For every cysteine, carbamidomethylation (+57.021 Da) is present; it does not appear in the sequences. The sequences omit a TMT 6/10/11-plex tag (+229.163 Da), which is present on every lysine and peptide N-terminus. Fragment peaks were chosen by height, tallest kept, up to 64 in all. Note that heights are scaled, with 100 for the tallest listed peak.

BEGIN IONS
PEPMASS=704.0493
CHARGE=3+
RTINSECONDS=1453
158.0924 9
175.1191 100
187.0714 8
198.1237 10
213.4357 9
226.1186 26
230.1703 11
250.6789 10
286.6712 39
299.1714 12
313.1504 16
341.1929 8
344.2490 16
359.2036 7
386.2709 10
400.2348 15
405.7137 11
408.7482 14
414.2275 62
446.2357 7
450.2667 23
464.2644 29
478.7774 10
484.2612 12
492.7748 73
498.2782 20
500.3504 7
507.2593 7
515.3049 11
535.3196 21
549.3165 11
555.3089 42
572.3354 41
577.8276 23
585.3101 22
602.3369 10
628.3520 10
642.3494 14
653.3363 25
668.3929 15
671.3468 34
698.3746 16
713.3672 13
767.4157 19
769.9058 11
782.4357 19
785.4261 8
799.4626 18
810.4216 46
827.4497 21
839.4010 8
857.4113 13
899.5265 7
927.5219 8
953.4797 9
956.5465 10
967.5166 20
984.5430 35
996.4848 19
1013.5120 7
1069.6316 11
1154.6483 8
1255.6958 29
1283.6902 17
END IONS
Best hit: RADLNQGIGEPQSPSRR, high
Mods: only the fixed ones | Error: +0.9 ppm | Intensity explained: 81% | Backbone bonds with an ion: 12 of 16 | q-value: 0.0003 | Source protein: EF-hand domain-containing protein D2 (Efhd2, Q9D8Y0) | Protein positions: 62-78 | Neutral mass: 2109.126 Da | Order not fixed by the main ion series: A2-D3, P11-Q12, P14-R16
Fragment annotation: y1-NH3+ at 158.09, y1+ at 175.12, AD internal at 187.07, PQ-CO internal at 198.12, PQ internal at 226.12, intact tag at 230.17, b3++ at 286.67, QGI internal at 299.17, PQS internal at 313.15, PSR internal at 341.19, b1+ at 386.27, b5++ at 400.23, y7-NH3++ at 405.71, y7++ at 414.23, b6++ at 464.26, b7-NH3++ at 484.26, b7++ at 492.77, y4-NH3+ at 498.28, y9++ at 507.26, y4+ at 515.30, b8++ at 549.32, b3-NH3+ at 555.31, b3+ at 572.34, b9++ at 577.83, y5-NH3+ at 585.31, y5+ at 602.34, b10++ at 642.35, PQSPSR internal at 653.34, b4-NH3+ at 668.39, precursor-NH3+++ at 698.37, y13++ at 713.37, y14++ at 769.91, b5-NH3+ at 782.44, b5+ at 799.46, y7-NH3+ at 810.42, y7+ at 827.45, a6+ at 899.53, b6+ at 927.52, a7+ at 956.55, b7-NH3+ at 967.52, b7+ at 984.54, y9-NH3+ at 996.48, y9+ at 1013.51, b9+ at 1154.65, a10+ at 1255.70, b10+ at 1283.69

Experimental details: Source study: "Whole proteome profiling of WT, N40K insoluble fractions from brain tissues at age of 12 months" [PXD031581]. Species sampled: Mus musculus. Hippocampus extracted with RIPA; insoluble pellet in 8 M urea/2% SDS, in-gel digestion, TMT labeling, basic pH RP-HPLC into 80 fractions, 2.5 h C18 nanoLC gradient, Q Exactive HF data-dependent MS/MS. The proteins had been digested by trypsin. Fragmentation was carried out by HCD, with Q Exactive HF as the instrument.